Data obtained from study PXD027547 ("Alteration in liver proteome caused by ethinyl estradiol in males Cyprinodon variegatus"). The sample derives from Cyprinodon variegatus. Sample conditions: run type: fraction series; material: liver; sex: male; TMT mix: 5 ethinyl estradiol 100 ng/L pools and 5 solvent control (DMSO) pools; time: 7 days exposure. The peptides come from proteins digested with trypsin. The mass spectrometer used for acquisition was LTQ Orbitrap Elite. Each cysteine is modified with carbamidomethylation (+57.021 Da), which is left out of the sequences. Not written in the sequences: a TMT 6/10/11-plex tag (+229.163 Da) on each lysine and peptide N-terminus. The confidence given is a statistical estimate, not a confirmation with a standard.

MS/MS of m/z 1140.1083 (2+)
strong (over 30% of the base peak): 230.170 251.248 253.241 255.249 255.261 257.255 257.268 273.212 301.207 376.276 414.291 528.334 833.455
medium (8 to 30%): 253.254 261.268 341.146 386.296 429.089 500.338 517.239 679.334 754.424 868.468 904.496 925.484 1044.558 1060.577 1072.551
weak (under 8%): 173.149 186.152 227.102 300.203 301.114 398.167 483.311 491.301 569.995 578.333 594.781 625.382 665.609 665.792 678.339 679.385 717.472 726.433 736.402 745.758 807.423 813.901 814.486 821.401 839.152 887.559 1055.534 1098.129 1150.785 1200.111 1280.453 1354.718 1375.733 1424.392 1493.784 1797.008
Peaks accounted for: 376.276 = y1 +K, 491.301 = y2 +D, 578.333 = y3 +S, 679.385 = y4 +T, 736.402 = y5 +G, 833.455 = y6 +P, 904.496 = y7 +A, 1060.577 = y9 +GV, 1354.718 = y11 +FF, 301.207 = b1 +A, 414.291 = b2 +I, 528.334 = b3 +N, 625.382 = b4 +P, 754.424 = b5 +E, 868.468 = b6 +N, 925.484 = b7 +G, 1072.551 = b8 +F, 1375.733 = b11 +FGV, 1055.534 = b8-NH3, 273.212 = a1, 386.296 = a2, 500.338 = a3, 726.433 = a5, 227.102 = internal PE, 301.114 = internal ENG, 341.146 = internal NPE, 398.167 = internal PENG, 230.170 = cleaved tag
Peptide matches:
- AINPENGFFGVAPGTSDK (0.99)
Calculated mass: 2278.1999 Da
Precursor error: +0.9 ppm
Intensity explained: 54%
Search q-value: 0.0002
Protein: phosphoenolpyruvate carboxykinase (GTP) (A0A3Q2FEZ2)
Location: 334-351